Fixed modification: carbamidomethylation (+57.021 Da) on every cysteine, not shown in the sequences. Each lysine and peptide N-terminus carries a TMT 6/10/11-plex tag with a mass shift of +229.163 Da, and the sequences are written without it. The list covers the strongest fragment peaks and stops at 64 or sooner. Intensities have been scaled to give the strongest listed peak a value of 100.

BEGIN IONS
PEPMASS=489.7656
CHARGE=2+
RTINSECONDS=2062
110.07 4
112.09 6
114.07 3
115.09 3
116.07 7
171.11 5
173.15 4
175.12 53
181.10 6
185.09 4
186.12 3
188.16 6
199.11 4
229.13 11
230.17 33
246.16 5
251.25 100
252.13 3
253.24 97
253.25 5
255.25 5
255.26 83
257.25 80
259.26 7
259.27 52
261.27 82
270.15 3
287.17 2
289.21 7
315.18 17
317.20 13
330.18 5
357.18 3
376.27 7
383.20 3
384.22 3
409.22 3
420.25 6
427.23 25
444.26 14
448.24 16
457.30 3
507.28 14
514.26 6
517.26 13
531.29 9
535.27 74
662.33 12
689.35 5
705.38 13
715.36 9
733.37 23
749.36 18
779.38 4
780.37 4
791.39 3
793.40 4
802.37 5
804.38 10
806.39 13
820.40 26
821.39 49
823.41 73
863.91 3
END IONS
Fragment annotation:
112.09	Imm-R-NH3
175.12	y1
229.13	y2-NH3
230.17	cleaved tag
246.16	y2
252.13	internal PTA-H2O
270.15	internal PTA
289.21	a1
317.20	b1
330.18	y3-NH3
357.18	internal SPTA
420.25	a2
427.23	y4-NH3
444.26	y4
448.24	b2
507.28	a3
514.26	y5-NH3
517.26	b3-H2O
531.29	y5
535.27	b3
662.33	y6
705.38	a5
715.36	b5-H2O
733.37	b5
Peptide candidates: {"SMSPTAR": 0.95}
Modifications: only the fixed ones
Theoretical neutral mass: 977.5167 Da
Mass error: -0.1 ppm
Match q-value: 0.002
Measured neutral mass: 977.517 Da

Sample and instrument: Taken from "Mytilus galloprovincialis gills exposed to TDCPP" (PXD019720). The specimen is from Mytilus galloprovincialis. The sample was digested using trypsin. Instrument | LTQ Orbitrap Elite.